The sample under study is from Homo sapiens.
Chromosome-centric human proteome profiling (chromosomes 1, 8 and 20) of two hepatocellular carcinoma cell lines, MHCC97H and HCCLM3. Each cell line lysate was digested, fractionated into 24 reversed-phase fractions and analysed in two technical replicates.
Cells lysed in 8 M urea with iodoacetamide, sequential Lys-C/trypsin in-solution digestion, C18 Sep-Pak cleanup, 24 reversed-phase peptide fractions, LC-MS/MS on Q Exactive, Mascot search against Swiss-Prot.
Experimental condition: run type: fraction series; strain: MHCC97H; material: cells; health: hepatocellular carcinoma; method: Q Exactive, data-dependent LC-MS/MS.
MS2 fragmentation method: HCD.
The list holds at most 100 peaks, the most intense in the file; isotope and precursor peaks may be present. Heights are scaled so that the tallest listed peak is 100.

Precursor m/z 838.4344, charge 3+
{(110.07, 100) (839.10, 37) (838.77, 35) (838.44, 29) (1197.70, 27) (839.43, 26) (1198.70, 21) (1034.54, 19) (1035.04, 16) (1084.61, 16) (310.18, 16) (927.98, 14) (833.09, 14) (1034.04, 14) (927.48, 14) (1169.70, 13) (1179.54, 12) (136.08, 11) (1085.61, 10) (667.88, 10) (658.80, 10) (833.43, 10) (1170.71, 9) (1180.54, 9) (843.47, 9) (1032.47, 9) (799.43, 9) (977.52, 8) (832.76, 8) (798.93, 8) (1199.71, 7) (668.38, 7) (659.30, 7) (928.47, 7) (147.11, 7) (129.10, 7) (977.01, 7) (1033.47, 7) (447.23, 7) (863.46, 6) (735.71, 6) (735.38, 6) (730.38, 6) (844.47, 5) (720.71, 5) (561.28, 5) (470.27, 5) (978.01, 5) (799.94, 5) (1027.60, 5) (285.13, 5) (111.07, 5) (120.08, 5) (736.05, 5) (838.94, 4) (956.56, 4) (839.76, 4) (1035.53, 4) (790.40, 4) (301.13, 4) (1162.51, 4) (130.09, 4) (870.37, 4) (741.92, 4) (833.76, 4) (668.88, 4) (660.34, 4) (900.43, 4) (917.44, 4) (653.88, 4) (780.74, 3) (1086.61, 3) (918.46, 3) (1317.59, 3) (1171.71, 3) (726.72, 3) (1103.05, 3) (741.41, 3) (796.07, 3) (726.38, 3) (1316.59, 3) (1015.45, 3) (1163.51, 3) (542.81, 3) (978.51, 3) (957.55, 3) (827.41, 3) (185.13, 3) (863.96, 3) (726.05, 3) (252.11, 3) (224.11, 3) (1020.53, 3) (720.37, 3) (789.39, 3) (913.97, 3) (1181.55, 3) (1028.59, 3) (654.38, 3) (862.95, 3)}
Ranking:
1) LAERPYIIAGLHFDQEVNHYK [0.99]
Formula: C116H173N31O32; Mass error: -2.0 ppm; Intensity explained: 87%; Bond coverage: 17 of 20; Protein's organism: Homo sapiens; Observed mass: 2512.281 Da
Peak identities: Imm-H at 110.07; Imm-H+i at 111.07; Imm-F at 120.08; y1-H2O at 129.10; y1-NH3 at 130.09; Imm-Y at 136.08; y1 at 147.11; b2 at 185.13; internal-NH-CO at 224.11; internal-NH at 252.11; internal-HF at 285.13; internal-HY at 301.13; y2 at 310.18; y3 at 447.23; b4 at 470.27; b10²⁺ at 542.81; y4 at 561.28; y10²⁺ at 658.80; y10²⁺+i at 659.30; y5 at 660.34; b12²⁺ at 667.88; b12²⁺+i at 668.38; b12²⁺+2i at 668.88; b6 at 730.38; b13²⁺ at 741.41; b13²⁺+i at 741.92; y6 at 789.39; b14²⁺ at 798.93; b14²⁺+i at 799.43; b14²⁺+2i at 799.94; y14-NH3²⁺ at 827.41; prec-NH3³⁺ at 832.76; prec-NH3³⁺+i at 833.09; prec-NH3³⁺+2i at 833.43; prec-NH3³⁺+3i at 833.76; prec³⁺ at 838.44; prec³⁺+i at 838.77; prec³⁺+2i at 839.10; prec³⁺+3i at 839.43; b7 at 843.47; b7+i at 844.47; b15²⁺ at 862.95; y7-NH3 at 900.43; y7 at 917.44; b16²⁺ at 927.48; b16²⁺+i at 927.98; b8 at 956.56; b17²⁺ at 977.01; b17²⁺+i at 977.52; b17²⁺+2i at 978.01; b17²⁺+3i at 978.51; y8-NH3 at 1015.45; b9 at 1027.60; y8 at 1032.47; y8+i at 1033.47; b18²⁺ at 1034.04; b18²⁺+i at 1034.54; b18²⁺+2i at 1035.04; b18²⁺+3i at 1035.53; b10 at 1084.61; b10+i at 1085.61; b10+2i at 1086.61; y9-NH3 at 1162.51; y9-NH3+i at 1163.51; a11 at 1169.70; y9 at 1179.54; y9+i at 1180.54; y9+2i at 1181.55; b11 at 1197.70; b11+i at 1198.70; b11+2i at 1199.71; y10 at 1316.59; y10+i at 1317.59